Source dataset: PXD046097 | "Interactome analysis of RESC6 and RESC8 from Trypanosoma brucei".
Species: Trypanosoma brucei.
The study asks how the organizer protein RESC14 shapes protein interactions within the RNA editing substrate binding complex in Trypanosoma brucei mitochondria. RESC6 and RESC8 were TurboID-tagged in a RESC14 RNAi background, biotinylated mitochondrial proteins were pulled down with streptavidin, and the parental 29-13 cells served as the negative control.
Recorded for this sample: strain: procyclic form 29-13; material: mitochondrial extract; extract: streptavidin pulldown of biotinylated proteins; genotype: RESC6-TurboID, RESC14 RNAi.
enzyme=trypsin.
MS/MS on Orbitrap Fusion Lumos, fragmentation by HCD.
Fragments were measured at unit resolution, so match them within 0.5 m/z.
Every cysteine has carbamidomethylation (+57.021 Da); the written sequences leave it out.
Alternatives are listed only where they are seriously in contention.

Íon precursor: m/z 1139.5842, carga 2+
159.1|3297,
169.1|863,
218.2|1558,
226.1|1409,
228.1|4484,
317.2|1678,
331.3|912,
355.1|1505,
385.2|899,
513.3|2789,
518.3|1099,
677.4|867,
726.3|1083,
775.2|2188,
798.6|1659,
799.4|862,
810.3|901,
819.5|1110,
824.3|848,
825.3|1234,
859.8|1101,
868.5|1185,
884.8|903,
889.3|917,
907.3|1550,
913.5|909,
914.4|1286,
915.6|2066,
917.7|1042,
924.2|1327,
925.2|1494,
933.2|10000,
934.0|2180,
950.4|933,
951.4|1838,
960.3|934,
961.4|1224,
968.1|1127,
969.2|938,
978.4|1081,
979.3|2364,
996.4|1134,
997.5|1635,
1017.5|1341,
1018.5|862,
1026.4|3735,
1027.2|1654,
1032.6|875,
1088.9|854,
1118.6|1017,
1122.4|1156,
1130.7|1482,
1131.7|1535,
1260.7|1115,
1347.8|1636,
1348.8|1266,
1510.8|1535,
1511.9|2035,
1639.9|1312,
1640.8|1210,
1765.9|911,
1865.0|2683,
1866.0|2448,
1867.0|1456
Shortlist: {"INWPQEYSSFIDREPVVAK": "almost certain, 99%"}
Mods: none | Molecular formula: C105H156N26O31 | Theoretical neutral mass: 2277.1430 Da | Precursor error: +4.8 ppm | Matched intensity: 48% | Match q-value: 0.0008 | Species: Trypanosoma brucei | Precursor neutral mass: 2277.154 Da | Stretches of unproven order: I1-N2, S9-F10, I11-D12, R13-E14, P15-V16, A18-K19
What each peak is:
159.1: imm W
218.2: y(2)
228.1: b(2)
317.2: y(3)
513.3: y(5)
798.6: y(7)
799.4: y(7) M+1
884.8: y(15)++
913.5: y(8) or b(7)-H2O
914.4: b(7)-NH3
933.2: y(16)++
1026.4: y(9)
1130.7: precursor-H2O++
1260.7: y(11)
1347.8: y(12)
1348.8: y(12) M+1
1510.8: y(13)
1639.9: y(14)
1640.8: y(14) M+1
1765.9: b(14)
1865.0: y(16)
1866.0: y(16) M+1